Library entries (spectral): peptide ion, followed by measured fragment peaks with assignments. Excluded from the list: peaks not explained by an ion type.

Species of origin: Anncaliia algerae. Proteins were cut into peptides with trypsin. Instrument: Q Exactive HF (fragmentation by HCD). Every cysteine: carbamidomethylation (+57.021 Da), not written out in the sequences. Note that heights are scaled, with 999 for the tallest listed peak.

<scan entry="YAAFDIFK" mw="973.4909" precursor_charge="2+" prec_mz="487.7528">
<productMz>120.081 129.102 130.086 136.075 143.082 147.113 207.112 235.107 276.169 294.181 334.138 405.174 407.265 669.353 740.393</productMz>
<int>495 94 27 999 25 91 452 146 35 202 154 71 71 29 143</int>
<label>"immonium F" "y1-H2O" "y1-NH3" "immonium Y" "AA internal" "y1" "a2" "b2" "y2-H2O" "y2" "AFD internal" "AAFD internal" "y3" "y5" "y6"</label>
</scan>
Confidence: firm, 99%